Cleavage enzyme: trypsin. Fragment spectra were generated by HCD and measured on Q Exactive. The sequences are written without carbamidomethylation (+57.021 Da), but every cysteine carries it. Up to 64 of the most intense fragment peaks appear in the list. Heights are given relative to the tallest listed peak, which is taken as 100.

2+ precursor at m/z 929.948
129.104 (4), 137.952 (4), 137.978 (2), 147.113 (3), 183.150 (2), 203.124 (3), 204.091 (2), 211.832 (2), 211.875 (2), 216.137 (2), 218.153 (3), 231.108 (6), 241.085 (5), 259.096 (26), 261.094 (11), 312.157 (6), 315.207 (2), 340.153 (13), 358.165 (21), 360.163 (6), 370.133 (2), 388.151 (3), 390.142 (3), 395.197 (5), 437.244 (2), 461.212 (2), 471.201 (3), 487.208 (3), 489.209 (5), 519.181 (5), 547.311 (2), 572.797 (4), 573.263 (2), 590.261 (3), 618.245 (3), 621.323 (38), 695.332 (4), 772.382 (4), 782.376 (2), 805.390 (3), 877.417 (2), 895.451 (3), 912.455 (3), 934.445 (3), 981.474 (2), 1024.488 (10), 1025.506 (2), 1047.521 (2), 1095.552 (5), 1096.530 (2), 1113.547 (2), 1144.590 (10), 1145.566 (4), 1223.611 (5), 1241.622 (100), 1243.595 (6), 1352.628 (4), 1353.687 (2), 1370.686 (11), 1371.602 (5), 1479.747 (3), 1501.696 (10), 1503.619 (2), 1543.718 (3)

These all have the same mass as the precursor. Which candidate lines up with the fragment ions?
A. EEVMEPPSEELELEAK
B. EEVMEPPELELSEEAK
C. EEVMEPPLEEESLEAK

Answer: C
b and y ions matched to peaks: 13 for A, 14 for B and 16 for C.

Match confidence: very high, 99%
Marked peaks:
ion	m/z
y1-H2O	129.104
y1	147.113
y2	218.153
b2-H2O	241.085
b2	259.096
int(ME)	261.094
b3-H2O	340.153
b3	358.165
int(EVM)	360.163
int(EPPL)	437.244
a4	461.212
b4-H2O	471.201
b4	489.209
y5	547.311
y10++	572.797
b5	618.245
y11++	621.323
int(PPLEEE)	695.332
y7	805.390
y8	934.445
y9	1047.521
y10	1144.590
y11-H2O	1223.611
y11	1241.622
y12	1370.686
y13	1501.696